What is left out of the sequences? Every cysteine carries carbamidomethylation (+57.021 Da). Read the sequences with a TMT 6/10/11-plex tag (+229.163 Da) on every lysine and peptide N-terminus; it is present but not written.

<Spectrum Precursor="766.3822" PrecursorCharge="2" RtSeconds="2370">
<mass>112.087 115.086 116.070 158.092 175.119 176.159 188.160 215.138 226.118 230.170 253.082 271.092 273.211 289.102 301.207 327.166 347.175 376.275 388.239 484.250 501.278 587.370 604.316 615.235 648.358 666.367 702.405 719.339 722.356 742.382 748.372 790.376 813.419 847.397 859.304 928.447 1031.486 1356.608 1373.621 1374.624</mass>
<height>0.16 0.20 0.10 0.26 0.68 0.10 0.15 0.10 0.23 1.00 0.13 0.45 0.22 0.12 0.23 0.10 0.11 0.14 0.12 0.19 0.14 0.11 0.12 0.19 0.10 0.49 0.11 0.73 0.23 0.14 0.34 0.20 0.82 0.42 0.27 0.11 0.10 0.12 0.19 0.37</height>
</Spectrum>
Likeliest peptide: ASSEDAGPSPQTR, very high, 99%
PTMs: only the fixed ones
Molecular formula: C59[13C]4H103N18[15N]O25
Monoisotopic mass: 1530.7477 Da
Matched intensity: 59%
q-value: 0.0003
Observed mass: 1530.750 Da
Residues the ladder does not order: S3-E4, P8-S9, P10-T12
Peaks accounted for: 175.119 y(1); 501.278 y(4); 742.382 y(7); 813.419 y(8); 928.447 y(9); 301.207 b(1); 388.239 b(2); 604.316 b(4); 719.339 b(5); 790.376 b(6); 847.397 b(7); 1031.486 b(9); 158.092 y(1)-NH3; 484.250 y(4)-NH3; 273.211 a(1); 226.118 internal-PQ; 327.166 internal-PQT; 112.087 imm(R-NH3); 230.170 whole tag

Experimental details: Biological source: Homo sapiens. Recorded for this sample: strain: KKU-213; material: biliary tract cancer cells; extract: whole proteome. The enzyme used for digestion was trypsin. Measured on Q Exactive.